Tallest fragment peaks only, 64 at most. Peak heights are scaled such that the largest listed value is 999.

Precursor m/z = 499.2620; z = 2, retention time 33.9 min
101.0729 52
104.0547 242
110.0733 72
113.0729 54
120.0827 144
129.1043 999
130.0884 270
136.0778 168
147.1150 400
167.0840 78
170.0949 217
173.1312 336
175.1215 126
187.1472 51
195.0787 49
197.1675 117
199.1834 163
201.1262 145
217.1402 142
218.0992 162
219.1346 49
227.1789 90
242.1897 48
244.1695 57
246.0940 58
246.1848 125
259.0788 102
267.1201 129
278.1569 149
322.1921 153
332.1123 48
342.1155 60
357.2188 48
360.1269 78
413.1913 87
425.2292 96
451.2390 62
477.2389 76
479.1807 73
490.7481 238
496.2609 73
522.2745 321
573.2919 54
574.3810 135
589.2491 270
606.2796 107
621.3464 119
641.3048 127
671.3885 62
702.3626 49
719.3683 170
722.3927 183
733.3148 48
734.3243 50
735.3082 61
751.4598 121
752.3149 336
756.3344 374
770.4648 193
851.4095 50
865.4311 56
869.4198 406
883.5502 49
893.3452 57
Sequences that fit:
- KLDSEFMK [99%]
PTMs: none; Chemical formula: C44H72N10O14S; Calculated monoisotopic mass: 996.4950 Da; Precursor error: +14.5 ppm; Explained intensity: 41%; Bond coverage: 6 of 7; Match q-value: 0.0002; Source protein: CCA-adding enzyme (cca, A0A7Z8G4R5); Organism: Carnobacterium divergens; Measured neutral mass: 996.509 Da
Peak annotations: 104.0547 imm. M, 120.0827 imm. F, 129.1043 y1-H2O, 130.0884 y1-NH3, 147.1150 y1, 242.1897 b2, 278.1569 y2, 332.1123 int(DSE), 357.2188 b3, 425.2292 y3, 479.1807 int(DSEF), 490.7481 parent-NH3++, 573.2919 b5, 641.3048 y5, 702.3626 b6-H2O, 756.3344 y6, 851.4095 b7, 869.4198 y7
Another precursor seems to contribute: EM[+15.9949]TVAEFR/2 at m/z 499.74, with 175.1215 y1, 322.1921 y2, 451.2390 y3, 522.2745 y4, 621.3464 y5, 722.3927 y6

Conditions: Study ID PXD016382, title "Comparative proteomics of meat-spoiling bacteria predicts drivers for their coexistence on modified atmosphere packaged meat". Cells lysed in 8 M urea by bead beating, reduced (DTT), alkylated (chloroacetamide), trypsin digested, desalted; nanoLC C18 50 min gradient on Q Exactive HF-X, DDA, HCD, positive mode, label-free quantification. The sample: material: bacterial cells; medium: meat simulation medium; time: exponential growth phase. Proteins were subjected to digestion with trypsin. MS/MS on Q Exactive HF-X, fragmentation by HCD.